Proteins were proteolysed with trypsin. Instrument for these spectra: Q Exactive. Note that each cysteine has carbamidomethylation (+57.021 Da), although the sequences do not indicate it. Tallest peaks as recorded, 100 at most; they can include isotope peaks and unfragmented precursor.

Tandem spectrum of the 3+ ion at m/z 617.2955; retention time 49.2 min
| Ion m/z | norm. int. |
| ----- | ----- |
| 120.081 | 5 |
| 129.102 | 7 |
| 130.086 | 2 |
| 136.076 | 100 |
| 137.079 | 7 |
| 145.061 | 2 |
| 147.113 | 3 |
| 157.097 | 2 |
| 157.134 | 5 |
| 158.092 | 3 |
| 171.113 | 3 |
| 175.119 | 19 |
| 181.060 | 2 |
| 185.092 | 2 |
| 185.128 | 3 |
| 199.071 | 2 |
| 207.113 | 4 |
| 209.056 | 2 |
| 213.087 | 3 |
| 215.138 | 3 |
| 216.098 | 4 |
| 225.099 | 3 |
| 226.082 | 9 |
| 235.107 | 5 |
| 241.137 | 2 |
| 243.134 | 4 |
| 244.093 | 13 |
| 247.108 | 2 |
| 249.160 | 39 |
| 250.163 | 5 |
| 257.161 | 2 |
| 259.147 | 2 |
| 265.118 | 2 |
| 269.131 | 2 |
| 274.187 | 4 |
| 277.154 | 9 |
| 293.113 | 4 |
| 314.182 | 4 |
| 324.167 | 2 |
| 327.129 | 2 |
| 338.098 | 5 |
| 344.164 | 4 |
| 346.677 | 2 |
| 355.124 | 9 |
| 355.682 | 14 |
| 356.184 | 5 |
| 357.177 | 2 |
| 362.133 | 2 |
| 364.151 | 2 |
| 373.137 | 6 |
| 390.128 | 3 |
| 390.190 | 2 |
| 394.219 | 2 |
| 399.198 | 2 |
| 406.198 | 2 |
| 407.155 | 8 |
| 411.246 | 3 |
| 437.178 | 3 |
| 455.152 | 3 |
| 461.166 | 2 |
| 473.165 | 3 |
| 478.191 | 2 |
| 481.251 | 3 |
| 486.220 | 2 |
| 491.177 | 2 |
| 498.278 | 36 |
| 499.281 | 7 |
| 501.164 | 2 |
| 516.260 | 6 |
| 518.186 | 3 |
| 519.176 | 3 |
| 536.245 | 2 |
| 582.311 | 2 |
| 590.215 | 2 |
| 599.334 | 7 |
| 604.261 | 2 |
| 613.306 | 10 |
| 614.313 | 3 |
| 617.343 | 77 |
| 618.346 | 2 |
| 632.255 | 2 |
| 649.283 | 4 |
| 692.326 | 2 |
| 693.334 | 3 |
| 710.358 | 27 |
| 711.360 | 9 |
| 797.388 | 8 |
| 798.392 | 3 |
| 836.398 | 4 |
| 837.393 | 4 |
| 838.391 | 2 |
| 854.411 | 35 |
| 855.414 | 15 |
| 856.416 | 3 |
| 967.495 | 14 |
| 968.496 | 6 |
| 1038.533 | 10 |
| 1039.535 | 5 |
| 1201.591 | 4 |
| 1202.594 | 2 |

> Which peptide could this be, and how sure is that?
YLENEYALGSPDSHVR - 99%

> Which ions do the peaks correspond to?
{"136.076": "immonium Y", "137.079": "immonium Y isotope", "145.061": "internal GS", "157.097": "internal SP-CO", "157.134": "internal AL-CO", "158.092": "y1-NH3", "171.113": "internal LG", "175.119": "y1", "185.092": "internal SP", "185.128": "internal AL", "207.113": "internal YA-CO", "213.087": "internal PD", "215.138": "internal LE-CO", "216.098": "internal EN-CO", "225.099": "internal SH", "226.082": "internal EN-H2O", "235.107": "internal YA", "243.134": "internal LE", "244.093": "internal EN", "249.160": "a2", "250.163": "a2 isotope", "257.161": "y2-NH3", "259.147": "b2-H2O", "265.118": "internal EY-CO", "274.187": "y2", "277.154": "b2", "293.113": "internal EY", "324.167": "internal SHV", "346.677": "y6-H2O 2+", "355.124": "internal ENE-H2O", "355.682": "y6 2+", "356.184": "y6 2+ isotope", "357.177": "internal LEN", "364.151": "internal EYA", "373.137": "internal ENE", "390.190": "y7-H2O 2+", "394.219": "y3-NH3", "399.198": "y7 2+", "406.198": "b3", "407.155": "internal NEY", "411.246": "y3", "437.178": "internal PDSH", "478.191": "internal NEYA", "481.251": "y4-NH3", "486.220": "internal LENE", "498.278": "y4", "499.281": "y4 isotope", "536.245": "internal PDSHV", "613.306": "y5", "614.313": "y5 isotope", "632.255": "b5-NH3", "649.283": "b5", "693.334": "y6-NH3", "710.358": "y6", "711.360": "y6 isotope", "797.388": "y7", "798.392": "y7 isotope", "836.398": "y8-H2O", "854.411": "y8", "855.414": "y8 isotope", "856.416": "y8 2nd isotope", "967.495": "y9", "968.496": "y9 isotope", "1038.533": "y10", "1039.535": "y10 isotope", "1201.591": "y11", "1202.594": "y11 isotope"}

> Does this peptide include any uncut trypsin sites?
The peptide contains none.

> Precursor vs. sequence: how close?
Compared with the calculated m/z (617.2954), the error amounts to +0.2 ppm.

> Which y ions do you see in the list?
y1, y2, y3, y4, y5, y6, y7, y8, y9, y10 and y11.

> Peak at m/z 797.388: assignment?
The ion y7 gives the peak at m/z 797.388; it corresponds to the last 7 residues (SPDSHVR), charge 1+.